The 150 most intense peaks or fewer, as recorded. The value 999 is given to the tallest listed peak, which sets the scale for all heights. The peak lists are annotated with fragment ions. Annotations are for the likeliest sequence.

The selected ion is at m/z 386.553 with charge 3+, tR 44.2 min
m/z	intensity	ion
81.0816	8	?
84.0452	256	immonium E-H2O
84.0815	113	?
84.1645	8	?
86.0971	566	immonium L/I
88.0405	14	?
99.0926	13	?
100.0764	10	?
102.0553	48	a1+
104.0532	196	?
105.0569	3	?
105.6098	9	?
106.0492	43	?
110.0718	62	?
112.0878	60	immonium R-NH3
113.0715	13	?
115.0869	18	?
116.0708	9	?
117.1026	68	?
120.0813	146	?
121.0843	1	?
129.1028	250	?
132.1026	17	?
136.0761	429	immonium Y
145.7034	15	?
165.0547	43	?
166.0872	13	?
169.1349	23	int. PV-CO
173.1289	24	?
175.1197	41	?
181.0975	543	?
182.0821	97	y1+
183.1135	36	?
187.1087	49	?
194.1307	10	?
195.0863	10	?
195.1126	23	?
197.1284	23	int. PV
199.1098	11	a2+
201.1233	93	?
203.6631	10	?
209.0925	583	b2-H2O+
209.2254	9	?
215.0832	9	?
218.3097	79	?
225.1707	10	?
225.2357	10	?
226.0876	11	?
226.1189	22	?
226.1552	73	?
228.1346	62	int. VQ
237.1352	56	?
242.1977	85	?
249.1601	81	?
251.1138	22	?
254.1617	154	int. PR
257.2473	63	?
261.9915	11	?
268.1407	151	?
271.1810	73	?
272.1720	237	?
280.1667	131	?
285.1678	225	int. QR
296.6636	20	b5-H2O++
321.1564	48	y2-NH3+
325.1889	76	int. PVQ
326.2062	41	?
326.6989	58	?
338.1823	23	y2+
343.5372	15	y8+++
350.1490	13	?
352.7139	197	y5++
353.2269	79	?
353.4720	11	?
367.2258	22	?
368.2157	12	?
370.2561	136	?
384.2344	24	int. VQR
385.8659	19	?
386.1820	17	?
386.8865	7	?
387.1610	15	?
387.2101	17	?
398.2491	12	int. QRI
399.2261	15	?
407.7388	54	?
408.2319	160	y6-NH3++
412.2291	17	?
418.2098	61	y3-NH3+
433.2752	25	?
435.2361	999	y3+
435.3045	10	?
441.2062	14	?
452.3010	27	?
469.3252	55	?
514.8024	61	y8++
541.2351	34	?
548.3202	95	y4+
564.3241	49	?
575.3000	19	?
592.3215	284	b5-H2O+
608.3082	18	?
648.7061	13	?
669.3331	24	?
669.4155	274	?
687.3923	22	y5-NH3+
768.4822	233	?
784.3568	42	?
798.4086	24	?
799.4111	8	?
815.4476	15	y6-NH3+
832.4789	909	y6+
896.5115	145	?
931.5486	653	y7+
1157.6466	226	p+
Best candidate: EPVQRIPRY (confidence 0.99)
Monoisotopic mass: 1156.6353 Da
Matched intensity: 58%
Bond coverage: 8 of 8
Residues the ladder does not order: none

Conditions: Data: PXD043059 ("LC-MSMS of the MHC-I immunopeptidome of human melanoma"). The sample is from Homo sapiens. Experimental condition: extract: MHC class I immunoprecipitated peptides. These peptides were analyzed without prior protease digestion. Spectrometer: orbitrap.